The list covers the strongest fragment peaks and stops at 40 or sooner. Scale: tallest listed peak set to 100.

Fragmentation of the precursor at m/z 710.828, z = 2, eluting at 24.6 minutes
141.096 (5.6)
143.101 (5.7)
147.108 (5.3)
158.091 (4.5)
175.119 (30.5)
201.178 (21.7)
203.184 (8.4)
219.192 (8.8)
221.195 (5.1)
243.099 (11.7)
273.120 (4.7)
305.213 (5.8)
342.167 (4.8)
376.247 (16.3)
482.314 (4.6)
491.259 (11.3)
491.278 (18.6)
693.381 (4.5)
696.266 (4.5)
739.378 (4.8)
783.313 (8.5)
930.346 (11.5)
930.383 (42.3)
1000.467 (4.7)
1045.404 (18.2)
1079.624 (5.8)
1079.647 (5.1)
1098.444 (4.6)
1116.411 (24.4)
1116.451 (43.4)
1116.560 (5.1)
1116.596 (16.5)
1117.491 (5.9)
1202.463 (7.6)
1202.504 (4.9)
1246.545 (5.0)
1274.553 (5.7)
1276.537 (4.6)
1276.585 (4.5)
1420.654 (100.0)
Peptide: [iTRAQ8plex]-ADFSGMSMDR [99%]
Molecular formula: C51[13C]7H93N16[15N]O20S2
Monoisotopic mass: 1419.6429 Da
Bonds covered: 5 of 9
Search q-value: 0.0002
Identified fragments: {"1420.65": "precursor", "930.38": "y8", "175.12": "y1", "491.28": "b2", "1045.40": "y9", "376.25": "b1", "783.31": "y7", "305.21": "tag ion", "1246.55": "b9", "273.12": "y2-NH3", "1000.47": "b7", "158.09": "y1-NH3"}

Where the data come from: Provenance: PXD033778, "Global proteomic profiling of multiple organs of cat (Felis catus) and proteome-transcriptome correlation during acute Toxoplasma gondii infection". The material is from Felis catus. Sample conditions: time: 7 days post-infection. Digestion of the proteins employed trypsin. Measurements were performed with TripleTOF 5600 as the instrument.